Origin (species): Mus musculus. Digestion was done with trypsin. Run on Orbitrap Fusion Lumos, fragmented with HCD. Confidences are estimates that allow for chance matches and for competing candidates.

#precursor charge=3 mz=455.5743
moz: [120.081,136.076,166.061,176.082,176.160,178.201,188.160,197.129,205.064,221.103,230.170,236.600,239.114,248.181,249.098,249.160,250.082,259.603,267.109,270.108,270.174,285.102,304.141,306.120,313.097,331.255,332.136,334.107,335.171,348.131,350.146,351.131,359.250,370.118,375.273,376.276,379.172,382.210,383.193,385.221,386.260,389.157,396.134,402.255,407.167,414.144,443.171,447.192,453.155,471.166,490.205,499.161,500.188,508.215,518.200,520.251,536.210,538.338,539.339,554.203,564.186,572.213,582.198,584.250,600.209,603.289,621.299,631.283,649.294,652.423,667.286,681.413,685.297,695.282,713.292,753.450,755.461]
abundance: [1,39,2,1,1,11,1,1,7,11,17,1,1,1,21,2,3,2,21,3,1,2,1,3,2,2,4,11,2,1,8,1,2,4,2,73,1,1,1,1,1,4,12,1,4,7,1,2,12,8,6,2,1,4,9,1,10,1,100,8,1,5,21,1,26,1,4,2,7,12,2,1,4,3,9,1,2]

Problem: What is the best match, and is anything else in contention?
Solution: EHM[Oxidation]GEILYK[TMT6plex], probability 0.99

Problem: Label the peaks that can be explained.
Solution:
m/z 539.339: y2
m/z 376.276: y1
m/z 136.076: immonium Y
m/z 600.209: b5
m/z 582.198: b5-H2O
m/z 249.098: b2-H2O
m/z 267.109: b2
m/z 230.170: tag ion
m/z 652.423: y3
m/z 396.134: b3-H2O
m/z 453.155: b4-H2O
m/z 334.107: M[Oxidation]GE internal
m/z 536.210: b5-CH4SO
m/z 713.292: b6
m/z 471.166: b4
m/z 350.146: b3-CH4SO
m/z 205.064: M[Oxidation]G internal
m/z 414.144: b3
m/z 649.294: b6-CH4SO
m/z 572.213: a5
m/z 407.167: b4-CH4SO
m/z 685.297: a6
m/z 695.282: b6-H2O
m/z 285.102: HM[Oxidation] internal
m/z 359.250: y1-NH3
m/z 447.192: M[Oxidation]GEI internal
m/z 239.114: a2
m/z 443.171: a4
m/z 270.174: y2^2

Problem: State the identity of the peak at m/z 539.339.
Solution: The ion y2 accounts for m/z 539.339: the last 2 residues (YK), charge 1+.